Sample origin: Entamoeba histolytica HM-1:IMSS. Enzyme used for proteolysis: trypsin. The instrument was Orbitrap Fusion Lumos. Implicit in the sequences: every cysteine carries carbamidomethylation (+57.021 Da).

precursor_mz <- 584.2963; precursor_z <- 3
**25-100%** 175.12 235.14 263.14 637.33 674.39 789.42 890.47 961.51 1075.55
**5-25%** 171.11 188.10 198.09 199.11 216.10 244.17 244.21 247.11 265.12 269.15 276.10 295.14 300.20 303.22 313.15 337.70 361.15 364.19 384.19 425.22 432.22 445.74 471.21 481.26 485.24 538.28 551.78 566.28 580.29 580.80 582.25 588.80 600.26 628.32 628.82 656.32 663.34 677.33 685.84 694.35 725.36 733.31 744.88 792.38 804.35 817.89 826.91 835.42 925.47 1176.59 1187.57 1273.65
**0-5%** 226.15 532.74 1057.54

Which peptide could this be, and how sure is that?
VYTNPTNATDGSNIKR [confident, 99%]

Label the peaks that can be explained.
[(171.11, "int PT-28"), (175.12, "y1"), (188.10, "int TN-28"), (198.09, "int TN-18"), (199.11, "int PT"), (216.10, "int TN"), (235.14, "a2"), (247.11, "int YT-18"), (263.14, "b2"), (265.12, "int YT"), (295.14, "int TNP-18"), (303.22, "y2"), (313.15, "int TNP"), (337.70, "y6^2"), (364.19, "b3"), (384.19, "int PTNA"), (445.74, "y8^2"), (481.26, "y9^2"), (485.24, "int PTNAT"), (538.28, "y10^2"), (580.29, "y11-17^2"), (580.80, "y11-17^2 iso1"), (588.80, "y11^2"), (600.26, "int PTNATD"), (628.32, "y12-18^2"), (628.82, "y12-17^2"), (637.33, "y12^2"), (674.39, "y6"), (685.84, "y13-17^2"), (694.35, "y13^2"), (744.88, "y14^2"), (789.42, "y7"), (817.89, "y15-17^2"), (890.47, "y8"), (961.51, "y9"), (1057.54, "y10-18"), (1075.55, "y10"), (1176.59, "y11"), (1273.65, "y12")]

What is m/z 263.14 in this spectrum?
That's b2 at m/z 263.14, in other words the first 2 residues (VY), charge 1+.

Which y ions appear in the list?
y1, y2, y6, y7, y8, y9, y10, y11, y12, y13 and y14.